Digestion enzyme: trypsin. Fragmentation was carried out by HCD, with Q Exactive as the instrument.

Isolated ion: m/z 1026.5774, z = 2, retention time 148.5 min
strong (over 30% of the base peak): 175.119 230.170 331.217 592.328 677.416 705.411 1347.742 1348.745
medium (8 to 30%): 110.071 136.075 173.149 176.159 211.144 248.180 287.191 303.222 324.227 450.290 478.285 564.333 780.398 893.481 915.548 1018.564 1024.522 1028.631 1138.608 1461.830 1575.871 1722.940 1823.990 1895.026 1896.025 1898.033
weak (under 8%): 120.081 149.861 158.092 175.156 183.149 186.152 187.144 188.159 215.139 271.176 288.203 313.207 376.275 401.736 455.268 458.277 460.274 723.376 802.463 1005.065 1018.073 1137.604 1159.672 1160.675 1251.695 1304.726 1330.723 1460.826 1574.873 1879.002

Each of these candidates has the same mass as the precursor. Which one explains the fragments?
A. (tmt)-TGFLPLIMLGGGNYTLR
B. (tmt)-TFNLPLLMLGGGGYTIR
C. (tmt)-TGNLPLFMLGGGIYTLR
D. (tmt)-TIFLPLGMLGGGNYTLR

B

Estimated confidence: 99%
Interpreted peaks: 120.081 [imm(F)], 136.075 [imm(Y)], 158.092 [y1-NH3], 175.119 [y1], 183.149 [LP-CO internal], 187.144 [TI-CO internal], 211.144 [LP internal], 215.139 [TI internal], 230.170 [cleaved tag], 271.176 [y2-NH3], 288.203 [y2], 303.222 [a1], 324.227 [LPL internal], 331.217 [b1], 450.290 [a2], 455.268 [PLLM internal], 460.274 [b2-H2O], 478.285 [b2], 564.333 [a3], 592.328 [b3], 677.416 [a4], 705.411 [b4], 723.376 [y7], 780.398 [y8], 802.463 [b5], 893.481 [y9], 915.548 [b6], 1024.522 [y10], 1028.631 [b7], 1137.604 [y11], 1138.608 [y11 isotope], 1159.672 [b8], 1160.675 [b8 isotope], 1330.723 [y13-NH3], 1347.742 [y13], 1460.826 [y14], 1574.873 [y15]